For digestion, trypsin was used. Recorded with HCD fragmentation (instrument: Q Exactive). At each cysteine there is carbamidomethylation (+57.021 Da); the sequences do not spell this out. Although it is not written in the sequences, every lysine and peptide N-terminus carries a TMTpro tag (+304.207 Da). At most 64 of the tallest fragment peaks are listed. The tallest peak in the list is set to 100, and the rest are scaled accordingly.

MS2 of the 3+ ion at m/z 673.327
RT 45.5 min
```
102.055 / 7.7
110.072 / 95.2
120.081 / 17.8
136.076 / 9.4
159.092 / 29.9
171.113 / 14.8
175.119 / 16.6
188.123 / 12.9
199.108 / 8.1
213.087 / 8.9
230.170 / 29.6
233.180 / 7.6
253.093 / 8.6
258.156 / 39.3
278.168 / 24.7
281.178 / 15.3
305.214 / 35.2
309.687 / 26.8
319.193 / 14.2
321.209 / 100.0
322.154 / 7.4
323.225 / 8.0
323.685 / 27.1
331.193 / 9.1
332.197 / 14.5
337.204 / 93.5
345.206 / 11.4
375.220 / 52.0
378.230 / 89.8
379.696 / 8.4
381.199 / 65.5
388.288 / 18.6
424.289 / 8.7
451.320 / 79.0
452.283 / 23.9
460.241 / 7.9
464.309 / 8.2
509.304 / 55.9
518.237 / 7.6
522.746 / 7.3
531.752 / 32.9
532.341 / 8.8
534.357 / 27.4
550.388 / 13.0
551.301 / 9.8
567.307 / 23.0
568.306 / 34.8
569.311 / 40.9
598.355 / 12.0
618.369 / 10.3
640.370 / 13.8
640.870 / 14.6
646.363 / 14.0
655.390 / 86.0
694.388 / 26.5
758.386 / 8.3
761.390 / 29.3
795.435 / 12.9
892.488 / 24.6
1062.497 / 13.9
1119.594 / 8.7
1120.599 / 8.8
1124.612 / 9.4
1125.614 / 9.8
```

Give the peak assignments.
451.320 y1 +K | 598.355 y2 +M(ox) | 758.386 y3 +C | 379.696 y3(2+) | 452.283 b1 +F | 509.304 b2 +G | 646.363 b3 +H | 323.685 b3(2+) | 761.390 b4 +D | 381.199 b4(2+) | 1062.497 b6 +WD | 531.752 b6(2+) | 534.357 y2-CH4SO | 694.388 y3-CH4SO | 795.435 y4-CH4SO | 892.488 y5-CH4SO | 522.746 b6-H2O(2+) | 424.289 a1 | 618.369 a3 | 110.072 imm(H) | 120.081 imm(F) | 159.092 imm(W) | 305.214 tag ion

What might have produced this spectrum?
FGHDWDPTCM(ox)K
Estimated confidence: almost certain, 99%

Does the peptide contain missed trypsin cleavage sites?
Missed sites: 0.

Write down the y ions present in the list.
y1, y2 and y3.

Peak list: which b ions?
b1, b2, b3, b4 and b6.